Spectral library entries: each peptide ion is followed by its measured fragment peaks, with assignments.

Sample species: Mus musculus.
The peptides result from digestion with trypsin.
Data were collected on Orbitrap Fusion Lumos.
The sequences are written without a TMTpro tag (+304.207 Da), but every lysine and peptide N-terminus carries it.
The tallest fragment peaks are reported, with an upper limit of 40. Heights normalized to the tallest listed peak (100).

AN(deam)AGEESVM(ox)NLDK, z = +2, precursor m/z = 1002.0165
230.169 18
305.213 13 tag ion
348.255 6 a1
376.250 20 b1
388.285 7
451.318 54 y1
491.276 30 b2
562.315 11 b3
566.344 25 y2
619.336 7 b4
679.427 12 y3
748.378 13 b5
793.469 17 y4
876.504 16 y5-64
877.418 19 b6
940.505 7 y5
946.437 6 b7-18
964.450 21 b7
975.573 6 y6-64
1035.523 14 a8
1045.507 11 b8-18
1062.605 9 y7-64
1063.516 15 b8
1146.554 9 b9-64
1191.642 5 y8-64
1260.601 11 b10-64
1324.597 5 b10
1373.689 5 b11-64
1437.668 4 b11
1448.741 9 y11-64
1488.708 15 b12-64
1512.752 5 y11
1552.712 5 b12
1777.880 7
1778.885 14
1847.892 12
1867.983 9
1921.998 12
1939.019 100
1984.992 6
Probability correct: 99%